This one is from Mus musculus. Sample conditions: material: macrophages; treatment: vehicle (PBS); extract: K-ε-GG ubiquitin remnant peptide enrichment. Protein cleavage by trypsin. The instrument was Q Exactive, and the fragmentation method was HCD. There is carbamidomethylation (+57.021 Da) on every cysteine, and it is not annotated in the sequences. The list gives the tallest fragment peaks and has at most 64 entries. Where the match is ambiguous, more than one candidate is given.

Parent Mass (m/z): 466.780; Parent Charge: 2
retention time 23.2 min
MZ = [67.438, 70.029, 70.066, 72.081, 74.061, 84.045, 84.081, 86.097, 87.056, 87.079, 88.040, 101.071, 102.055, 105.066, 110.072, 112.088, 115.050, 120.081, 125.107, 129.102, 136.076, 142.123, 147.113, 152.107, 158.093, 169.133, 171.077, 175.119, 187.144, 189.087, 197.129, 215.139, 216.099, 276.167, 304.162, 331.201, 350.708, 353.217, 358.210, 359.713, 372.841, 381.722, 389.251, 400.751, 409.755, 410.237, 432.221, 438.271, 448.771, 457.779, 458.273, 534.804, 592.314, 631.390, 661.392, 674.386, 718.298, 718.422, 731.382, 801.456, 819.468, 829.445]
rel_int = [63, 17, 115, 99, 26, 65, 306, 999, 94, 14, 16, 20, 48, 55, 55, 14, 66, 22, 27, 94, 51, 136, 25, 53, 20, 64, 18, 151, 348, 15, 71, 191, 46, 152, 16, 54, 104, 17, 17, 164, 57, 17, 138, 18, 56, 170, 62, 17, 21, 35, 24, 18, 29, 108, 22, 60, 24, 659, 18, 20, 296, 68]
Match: LTSK(gg)LTR (confidence 99%)
Modified residues: a diglycine remnant of ubiquitin on K4; Bond coverage: 6 of 6; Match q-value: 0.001; Measured neutral mass: 931.545 Da
Peak assignments: [(74.061, "imm T"), (86.097, "imm L/I"), (112.088, "imm R-NH3"), (158.093, "y1-NH3+"), (171.077, "TS-H2O internal"), (175.119, "y1+"), (187.144, "a2+"), (189.087, "TS internal"), (197.129, "b2-H2O+"), (215.139, "b2+"), (276.167, "y2+"), (350.708, "y5-H2O++"), (359.713, "y5++"), (389.251, "y3+"), (410.237, "y6++"), (457.779, "precursor-H2O++"), (631.390, "y4+"), (718.422, "y5+"), (801.456, "y6-H2O+"), (819.468, "y6+")]